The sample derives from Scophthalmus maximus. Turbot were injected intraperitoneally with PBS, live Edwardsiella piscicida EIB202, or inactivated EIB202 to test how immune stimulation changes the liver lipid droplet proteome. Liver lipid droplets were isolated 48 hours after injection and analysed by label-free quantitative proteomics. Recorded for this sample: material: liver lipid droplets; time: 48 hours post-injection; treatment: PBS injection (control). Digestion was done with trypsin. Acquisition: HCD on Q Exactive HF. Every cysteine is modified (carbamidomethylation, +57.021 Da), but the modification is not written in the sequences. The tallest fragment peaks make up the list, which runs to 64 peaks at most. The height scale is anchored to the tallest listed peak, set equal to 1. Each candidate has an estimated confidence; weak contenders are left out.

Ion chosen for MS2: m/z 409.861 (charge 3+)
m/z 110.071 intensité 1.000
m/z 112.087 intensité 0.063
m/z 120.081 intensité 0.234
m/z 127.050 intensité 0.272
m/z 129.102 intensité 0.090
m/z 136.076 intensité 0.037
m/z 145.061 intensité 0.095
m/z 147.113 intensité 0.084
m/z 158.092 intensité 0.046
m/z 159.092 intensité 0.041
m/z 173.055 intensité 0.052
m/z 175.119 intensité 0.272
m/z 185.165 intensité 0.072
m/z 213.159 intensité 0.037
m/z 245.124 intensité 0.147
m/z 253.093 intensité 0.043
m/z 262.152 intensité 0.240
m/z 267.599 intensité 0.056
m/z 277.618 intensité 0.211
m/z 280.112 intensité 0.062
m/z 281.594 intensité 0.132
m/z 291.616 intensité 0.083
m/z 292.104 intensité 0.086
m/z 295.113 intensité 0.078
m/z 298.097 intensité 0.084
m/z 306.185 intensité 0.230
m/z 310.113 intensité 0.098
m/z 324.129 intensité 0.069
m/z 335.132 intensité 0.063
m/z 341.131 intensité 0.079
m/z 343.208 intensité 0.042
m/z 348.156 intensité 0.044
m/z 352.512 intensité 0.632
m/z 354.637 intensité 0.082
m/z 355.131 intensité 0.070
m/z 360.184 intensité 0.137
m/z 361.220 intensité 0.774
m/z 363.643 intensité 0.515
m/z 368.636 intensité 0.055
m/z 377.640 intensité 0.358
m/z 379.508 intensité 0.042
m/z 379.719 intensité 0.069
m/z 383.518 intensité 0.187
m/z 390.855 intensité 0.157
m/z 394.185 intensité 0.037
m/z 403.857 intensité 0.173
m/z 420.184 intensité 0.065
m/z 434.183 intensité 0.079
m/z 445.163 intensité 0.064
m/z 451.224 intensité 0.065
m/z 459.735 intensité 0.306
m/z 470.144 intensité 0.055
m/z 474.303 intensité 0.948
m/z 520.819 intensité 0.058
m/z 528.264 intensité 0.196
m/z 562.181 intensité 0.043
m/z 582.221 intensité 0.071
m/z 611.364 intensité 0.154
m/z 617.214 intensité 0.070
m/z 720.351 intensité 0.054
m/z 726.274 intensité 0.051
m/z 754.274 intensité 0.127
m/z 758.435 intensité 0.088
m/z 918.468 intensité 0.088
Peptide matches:
#1 GDHCFHLVSR (0.99)
Share of listed intensity explained: 73% | Cleavage: one end was not made by the enzyme
Peaks accounted for:
m/z 110.071 intensité 1.000 "immonium H"
m/z 112.087 intensité 0.063 "immonium R-NH3"
m/z 120.081 intensité 0.234 "immonium F"
m/z 127.050 intensité 0.272 "unknown"
m/z 129.102 intensité 0.090 "unknown"
m/z 136.076 intensité 0.037 "unknown"
m/z 145.061 intensité 0.095 "a2"
m/z 147.113 intensité 0.084 "unknown"
m/z 158.092 intensité 0.046 "y1-NH3"
m/z 159.092 intensité 0.041 "unknown"
m/z 173.055 intensité 0.052 "b2"
m/z 175.119 intensité 0.272 "y1"
m/z 185.165 intensité 0.072 "int LV-CO"
m/z 213.159 intensité 0.037 "int LV"
m/z 245.124 intensité 0.147 "y2-NH3"
m/z 253.093 intensité 0.043 "int DH"
m/z 262.152 intensité 0.240 "y2"
m/z 267.599 intensité 0.056 "unknown"
m/z 277.618 intensité 0.211 "unknown"
m/z 280.112 intensité 0.062 "unknown"
m/z 281.594 intensité 0.132 "unknown"
m/z 291.616 intensité 0.083 "unknown"
m/z 292.104 intensité 0.086 "b3-H2O"
m/z 295.113 intensité 0.078 "unknown"
m/z 298.097 intensité 0.084 "int HC"
m/z 306.185 intensité 0.230 "y5++"
m/z 310.113 intensité 0.098 "b3"
m/z 324.129 intensité 0.069 "unknown"
m/z 335.132 intensité 0.063 "unknown"
m/z 341.131 intensité 0.079 "unknown"
m/z 343.208 intensité 0.042 "y3-H2O"
m/z 348.156 intensité 0.044 "unknown"
m/z 352.512 intensité 0.632 "y8+++"
m/z 354.637 intensité 0.082 "unknown"
m/z 355.131 intensité 0.070 "unknown"
m/z 360.184 intensité 0.137 "unknown"
m/z 361.220 intensité 0.774 "y3"
m/z 363.643 intensité 0.515 "unknown"
m/z 368.636 intensité 0.055 "b6-H2O++"
m/z 377.640 intensité 0.358 "b6++"
m/z 379.508 intensité 0.042 "unknown"
m/z 379.719 intensité 0.069 "y6++"
m/z 383.518 intensité 0.187 "unknown"
m/z 390.855 intensité 0.157 "y9+++"
m/z 394.185 intensité 0.037 "unknown"
m/z 403.857 intensité 0.173 "prec-H2O+++"
m/z 420.184 intensité 0.065 "unknown"
m/z 434.183 intensité 0.079 "b7++"
m/z 445.163 intensité 0.064 "int HCF"
m/z 451.224 intensité 0.065 "y7-NH3++"
m/z 459.735 intensité 0.306 "y7++"
m/z 470.144 intensité 0.055 "b4"
m/z 474.303 intensité 0.948 "y4"
m/z 520.819 intensité 0.058 "unknown"
m/z 528.264 intensité 0.196 "y8++"
m/z 562.181 intensité 0.043 "unknown"
m/z 582.221 intensité 0.071 "int HCFH"
m/z 611.364 intensité 0.154 "y5"
m/z 617.214 intensité 0.070 "b5"
m/z 720.351 intensité 0.054 "unknown"
m/z 726.274 intensité 0.051 "a6"
m/z 754.274 intensité 0.127 "b6"
m/z 758.435 intensité 0.088 "y6"
m/z 918.468 intensité 0.088 "y7"